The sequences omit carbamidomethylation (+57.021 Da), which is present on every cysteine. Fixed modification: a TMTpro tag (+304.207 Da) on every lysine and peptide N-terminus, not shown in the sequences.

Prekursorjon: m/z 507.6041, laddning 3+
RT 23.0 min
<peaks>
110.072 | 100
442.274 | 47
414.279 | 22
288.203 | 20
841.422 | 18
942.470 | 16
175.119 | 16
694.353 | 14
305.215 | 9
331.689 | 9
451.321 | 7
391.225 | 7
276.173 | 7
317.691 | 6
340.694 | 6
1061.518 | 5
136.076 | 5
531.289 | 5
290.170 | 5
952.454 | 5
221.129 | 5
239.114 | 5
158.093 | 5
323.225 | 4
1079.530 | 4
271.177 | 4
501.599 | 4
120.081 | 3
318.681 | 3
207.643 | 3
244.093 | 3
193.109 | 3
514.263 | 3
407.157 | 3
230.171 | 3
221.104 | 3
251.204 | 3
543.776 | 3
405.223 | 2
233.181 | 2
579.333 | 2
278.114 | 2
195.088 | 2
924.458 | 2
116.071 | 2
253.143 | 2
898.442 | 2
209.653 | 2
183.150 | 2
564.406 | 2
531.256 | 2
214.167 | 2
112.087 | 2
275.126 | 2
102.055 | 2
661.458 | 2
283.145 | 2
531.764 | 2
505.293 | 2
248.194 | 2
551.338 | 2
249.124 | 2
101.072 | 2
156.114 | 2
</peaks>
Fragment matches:
175.12	y1
288.20	y2
531.29	y4
694.35	y5
841.42	y6
942.47	y7
1079.53	y8
442.27	b1
579.33	b2
290.17	b2^2+
340.69	b3^2+
158.09	y1-NH3
271.18	y2-NH3
514.26	y4-NH3
924.46	y7-H2O
1061.52	y8-H2O
331.69	b3-H2O^2+
405.22	b4-H2O^2+
543.78	b6-H2O^2+
414.28	a1
551.34	a2
501.60	parent-H2O^3+
221.10	HT-H2O internal
221.13	TF-CO internal
239.11	HT internal
244.09	NE internal
249.12	TF internal
278.11	YN internal
407.16	YNE internal
102.06	imm(E)
110.07	imm(H)
112.09	imm(R-NH3)
120.08	imm(F)
136.08	imm(Y)
305.22	whole tag
Interpretation: HHTFYNELR (confidence 99%)
Calculated mass: 1519.7857 Da
Error: +3.2 ppm
Explained intensity: 81%
Termini: one end was not made by the enzyme
Order not shown by the fragments: N6-E7

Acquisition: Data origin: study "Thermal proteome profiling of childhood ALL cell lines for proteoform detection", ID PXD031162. The biological source of the sample is Homo sapiens. Enzymatic digestion was performed using trypsin. Fragmentation by HCD; spectra measured on Q Exactive HF.